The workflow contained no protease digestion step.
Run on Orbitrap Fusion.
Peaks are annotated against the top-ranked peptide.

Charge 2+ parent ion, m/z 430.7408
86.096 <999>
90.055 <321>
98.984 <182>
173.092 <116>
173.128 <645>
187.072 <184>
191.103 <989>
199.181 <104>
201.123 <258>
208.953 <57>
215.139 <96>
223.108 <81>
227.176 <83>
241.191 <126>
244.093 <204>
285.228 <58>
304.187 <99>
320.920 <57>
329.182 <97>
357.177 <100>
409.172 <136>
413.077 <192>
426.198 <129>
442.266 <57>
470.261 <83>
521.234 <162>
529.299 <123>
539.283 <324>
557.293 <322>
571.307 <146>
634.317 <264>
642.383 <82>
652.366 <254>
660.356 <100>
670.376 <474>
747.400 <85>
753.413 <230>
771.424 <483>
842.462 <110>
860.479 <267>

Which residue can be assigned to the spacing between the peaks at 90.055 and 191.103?
The match is threonine (T): gap 101.048, residue mass 101.048.

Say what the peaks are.
90.055  y1
191.103  y2
304.187  y3
660.356  y7
201.123  b2
557.293  b6
670.376  b7
771.424  b8
173.092  y2-H2O
426.198  b5-H2O
539.283  b6-H2O
652.366  b7-H2O
753.413  b8-H2O
173.128  a2
529.299  a6
642.383  a7
187.072  internal-GE
199.181  internal-LI-CO
215.139  internal-IT
227.176  internal-LI
244.093  internal-GEG
357.177  internal-LGEG
86.096  immonium L/I

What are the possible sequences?
SLGEGLITA
Match probability: 90%
Could also be: nothing close

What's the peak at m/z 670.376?
m/z 670.376 is b7: the first 7 residues (SLGEGLI), charge 1+.

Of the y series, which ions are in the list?
y1, y2, y3 and y7.